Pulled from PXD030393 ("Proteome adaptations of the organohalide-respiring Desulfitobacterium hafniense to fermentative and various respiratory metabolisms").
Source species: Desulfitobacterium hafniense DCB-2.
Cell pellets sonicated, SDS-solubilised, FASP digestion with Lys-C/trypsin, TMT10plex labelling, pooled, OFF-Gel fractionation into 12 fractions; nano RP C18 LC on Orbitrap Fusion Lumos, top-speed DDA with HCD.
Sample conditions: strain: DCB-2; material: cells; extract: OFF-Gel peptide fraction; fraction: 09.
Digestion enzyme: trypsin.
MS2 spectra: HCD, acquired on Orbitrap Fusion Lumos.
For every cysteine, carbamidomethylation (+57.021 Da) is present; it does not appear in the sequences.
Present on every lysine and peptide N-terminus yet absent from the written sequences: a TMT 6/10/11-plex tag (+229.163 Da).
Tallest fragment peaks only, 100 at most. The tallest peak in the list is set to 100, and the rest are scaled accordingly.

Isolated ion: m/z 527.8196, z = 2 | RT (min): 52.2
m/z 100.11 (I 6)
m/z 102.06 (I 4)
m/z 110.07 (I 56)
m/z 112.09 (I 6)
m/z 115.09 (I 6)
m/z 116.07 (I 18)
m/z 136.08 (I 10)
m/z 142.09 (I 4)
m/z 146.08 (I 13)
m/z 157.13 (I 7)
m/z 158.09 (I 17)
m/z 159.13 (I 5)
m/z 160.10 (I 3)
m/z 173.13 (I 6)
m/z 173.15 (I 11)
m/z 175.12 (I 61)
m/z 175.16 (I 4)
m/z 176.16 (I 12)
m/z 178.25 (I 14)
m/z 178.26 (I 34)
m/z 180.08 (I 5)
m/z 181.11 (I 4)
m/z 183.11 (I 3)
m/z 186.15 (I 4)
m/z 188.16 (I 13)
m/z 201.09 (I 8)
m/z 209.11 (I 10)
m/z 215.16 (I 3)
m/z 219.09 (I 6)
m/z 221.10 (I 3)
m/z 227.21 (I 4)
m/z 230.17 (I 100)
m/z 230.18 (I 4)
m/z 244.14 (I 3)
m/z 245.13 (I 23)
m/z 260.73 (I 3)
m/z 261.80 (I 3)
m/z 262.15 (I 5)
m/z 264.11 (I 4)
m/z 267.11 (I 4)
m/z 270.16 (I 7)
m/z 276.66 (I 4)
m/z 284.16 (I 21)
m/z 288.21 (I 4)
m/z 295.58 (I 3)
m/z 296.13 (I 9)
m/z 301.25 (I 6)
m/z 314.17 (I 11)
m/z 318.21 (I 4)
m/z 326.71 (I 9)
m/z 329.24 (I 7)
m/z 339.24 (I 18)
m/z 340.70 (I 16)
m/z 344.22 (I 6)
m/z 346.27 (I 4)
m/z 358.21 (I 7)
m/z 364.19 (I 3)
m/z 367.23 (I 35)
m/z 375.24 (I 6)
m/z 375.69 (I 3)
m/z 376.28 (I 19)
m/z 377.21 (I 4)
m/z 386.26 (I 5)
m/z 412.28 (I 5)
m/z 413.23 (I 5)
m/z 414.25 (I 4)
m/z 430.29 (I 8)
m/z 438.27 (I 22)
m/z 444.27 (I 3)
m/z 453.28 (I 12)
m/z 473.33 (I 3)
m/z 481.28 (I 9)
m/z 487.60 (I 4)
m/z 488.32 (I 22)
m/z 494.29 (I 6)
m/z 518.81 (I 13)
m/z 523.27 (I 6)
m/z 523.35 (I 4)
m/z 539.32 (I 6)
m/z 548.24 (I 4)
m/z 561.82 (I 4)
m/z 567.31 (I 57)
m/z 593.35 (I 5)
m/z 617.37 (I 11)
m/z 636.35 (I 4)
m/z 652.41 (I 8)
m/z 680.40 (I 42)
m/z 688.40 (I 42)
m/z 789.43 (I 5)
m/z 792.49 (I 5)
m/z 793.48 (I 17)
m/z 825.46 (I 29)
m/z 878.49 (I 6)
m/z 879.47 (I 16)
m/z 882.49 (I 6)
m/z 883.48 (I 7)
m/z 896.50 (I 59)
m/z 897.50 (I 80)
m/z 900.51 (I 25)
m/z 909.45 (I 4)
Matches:
1. HAELISR [possible]
2. AHELISR [unlikely]
Assigned peaks for the first candidate: y1 = 175.12, y2 = 262.15, y3 = 375.24, y4 = 488.32, y5 = 617.37, y6 = 688.40, b1 = 367.23, b2 = 438.27, b3 = 567.31, b4 = 680.40, b4(2+) = 340.70, b5 = 793.48, y1-NH3 = 158.09, y2-H2O = 244.14, y2-NH3 = 245.13, y3-NH3 = 358.21, a1 = 339.24, a3 = 539.32, a4 = 652.41, precursor-H2O(2+) = 518.81, int(AEL) = 314.17, immonium E = 102.06, immonium H = 110.07, immonium R-NH3 = 112.09, tag ion = 230.17